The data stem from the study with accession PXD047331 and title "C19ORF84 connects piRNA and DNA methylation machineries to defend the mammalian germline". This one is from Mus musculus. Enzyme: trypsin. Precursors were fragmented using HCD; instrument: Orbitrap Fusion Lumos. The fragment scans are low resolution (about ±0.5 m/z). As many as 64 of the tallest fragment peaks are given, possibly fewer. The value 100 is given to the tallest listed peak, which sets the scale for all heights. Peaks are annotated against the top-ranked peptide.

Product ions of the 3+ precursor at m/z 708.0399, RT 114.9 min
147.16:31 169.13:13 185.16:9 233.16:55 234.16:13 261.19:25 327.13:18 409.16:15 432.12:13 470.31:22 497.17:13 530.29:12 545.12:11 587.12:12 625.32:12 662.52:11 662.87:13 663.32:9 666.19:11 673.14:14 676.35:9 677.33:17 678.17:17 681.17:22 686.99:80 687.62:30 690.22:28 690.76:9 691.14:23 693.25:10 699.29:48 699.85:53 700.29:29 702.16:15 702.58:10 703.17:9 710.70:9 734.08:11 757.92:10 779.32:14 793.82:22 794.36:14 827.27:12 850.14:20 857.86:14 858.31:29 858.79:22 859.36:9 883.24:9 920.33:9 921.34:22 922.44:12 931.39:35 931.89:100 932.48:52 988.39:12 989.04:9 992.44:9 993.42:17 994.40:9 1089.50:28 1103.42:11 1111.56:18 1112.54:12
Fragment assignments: 147.16 = y1, 233.16 = a2, 261.19 = b2, 470.31 = y4, 625.32 = y11^2, 702.16 = p-H2O^3, 793.82 = y14^2, 827.27 = b14^2, 858.31 = y15^2, 931.39 = y16^2, 988.39 = y17^2 or b17^2, 993.42 = b8-H2O, 994.40 = b8-H2O iso1, 1111.56 = y10, 1112.54 = y10 iso1
Best candidate: M(+15.99)LFESIHHGLDDIQPLIK
Conf.: 0.95
Alternative assignments: nothing close
Mods: oxidation on M1 | Theoretical neutral mass: 2121.0929 Da | Mass error: +2.4 ppm | Cleavages seen: 7 of 17 | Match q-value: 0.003 | Source protein: tRNA (guanine(27)-N(2))-dimethyltransferase (Trmt1l, A2RSY6) | Residues: 539-556 | Protein's organism: Mus musculus | Neutral mass: 2121.098 Da | Residues whose order the peaks leave open: M1-L2, S5-H7, G9-Q14, P15-I17